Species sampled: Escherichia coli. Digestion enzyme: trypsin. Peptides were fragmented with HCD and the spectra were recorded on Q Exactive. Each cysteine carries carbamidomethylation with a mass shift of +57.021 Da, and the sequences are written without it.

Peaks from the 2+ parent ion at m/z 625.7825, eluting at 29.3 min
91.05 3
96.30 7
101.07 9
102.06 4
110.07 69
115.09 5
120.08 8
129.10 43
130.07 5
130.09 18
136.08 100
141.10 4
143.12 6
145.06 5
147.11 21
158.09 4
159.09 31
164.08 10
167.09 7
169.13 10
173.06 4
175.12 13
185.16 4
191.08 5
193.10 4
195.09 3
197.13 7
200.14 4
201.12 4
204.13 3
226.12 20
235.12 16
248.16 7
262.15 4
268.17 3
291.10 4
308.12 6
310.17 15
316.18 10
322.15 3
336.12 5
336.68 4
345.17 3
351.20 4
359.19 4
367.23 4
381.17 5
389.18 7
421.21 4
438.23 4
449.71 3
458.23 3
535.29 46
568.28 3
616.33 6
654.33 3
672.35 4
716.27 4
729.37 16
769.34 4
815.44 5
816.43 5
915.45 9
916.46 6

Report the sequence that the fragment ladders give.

Taking the precursor at m/z 625.7825 with its charge of 2+, we get a neutral mass of 1249.550 Da.

Take water plus a proton (19.018) as the start and read the y series from the C-terminus:
y1 147.11: +128.09 = K
y2 310.17: +163.06 = Y
y3 438.23: +128.06 = Q
y4 535.29: +97.06 = P
y5 672.35: +137.06 = H
y6 729.37: +57.02 = G
y7 915.45: +186.08 = W
Gap between the last y ion and the whole peptide (MH+): 335.11 = a gap that this step does not resolve

Take a proton (1.007) as the start and read the b series from the N-terminus:
b2 173.06: +172.05 = a gap that may be D + G (this step gives no order)
b3 336.12: +163.06 = Y
b 716.27: +380.15 = a gap that this step does not resolve

What the steps support is [gap 172.05]YWGHPQYK; they leave the rest open.

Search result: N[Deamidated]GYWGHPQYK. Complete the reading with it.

- N[Deamidated]G: calculated 172.048, observed 172.05
Whole peptide: calculated 1249.552 Da, measured 1249.550.

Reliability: near certain
Identified fragments: 136.08 [immonium Y] | 110.07 [immonium H] | 535.29 [y4] | 129.10 [y1-H2O] | 159.09 [immonium W] | 147.11 [y1] | 226.12 [internal PQ] | 130.09 [y1-NH3] | 729.37 [y6] | 235.12 [internal HP] | 310.17 [y2] | 101.07 [immonium Q] | 915.45 [y7] | 167.09 [internal GH-CO] | 389.18 [internal PQY] | 308.12 [a3] | 381.17 [internal WGH] | 145.06 [a2] | 336.12 [b3] | 716.27 [b6] | 438.23 [y3] | 672.35 [y5] | 421.21 [y3-NH3] | 336.68 [y5++] | 173.06 [b2] | 449.71 [y7-NH3++] | 458.23 [y7++] | 195.09 [internal GH] | 568.28 [y9++]